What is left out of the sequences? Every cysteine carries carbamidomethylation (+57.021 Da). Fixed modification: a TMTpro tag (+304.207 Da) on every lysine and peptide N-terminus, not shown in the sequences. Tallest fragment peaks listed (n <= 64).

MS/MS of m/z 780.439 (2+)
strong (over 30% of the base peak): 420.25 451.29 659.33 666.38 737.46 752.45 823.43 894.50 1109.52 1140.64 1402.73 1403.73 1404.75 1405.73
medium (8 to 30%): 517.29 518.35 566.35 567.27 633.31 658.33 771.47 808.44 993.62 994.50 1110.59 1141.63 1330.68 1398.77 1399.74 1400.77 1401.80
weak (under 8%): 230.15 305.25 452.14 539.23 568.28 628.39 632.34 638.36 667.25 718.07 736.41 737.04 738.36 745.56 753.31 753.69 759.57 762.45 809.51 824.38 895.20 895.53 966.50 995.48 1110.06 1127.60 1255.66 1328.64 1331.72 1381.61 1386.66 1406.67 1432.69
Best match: DFVAAWDK
Estimated confidence: 99%
Species: Streptomyces formicae; Observed mass: 1558.863 Da; Stretches of unproven order: none
Assignments:
b1	420.25
y1	451.29
y1 iso1	452.14
a2	539.23
y2	566.35
b2	567.27
b2 iso1	568.28
a3	638.36
b3	666.38
b3 iso1	667.25
b4	737.46
b4 iso1	738.36
y3	752.45
y3 iso1	753.31
parent-H2O^2	771.47
b5	808.44
b5 iso1	809.51
y4	823.43
y4 iso1	824.38
y5	894.50
a6	966.50
y6	993.62
b6	994.50
b6 iso1	995.48
b7	1109.52
y7	1140.64
y7 iso1	1141.63

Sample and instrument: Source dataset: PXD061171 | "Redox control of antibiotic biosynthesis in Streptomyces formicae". Species: Streptomyces formicae. Conditions of this sample: material: whole-cell biomass; medium: SFM agar; time: 5 days growth. Peptides were produced with trypsin as the protease. Spectra were recorded on Orbitrap Eclipse using CID fragmentation. Fragments were measured at unit resolution, so match them within 0.5 m/z.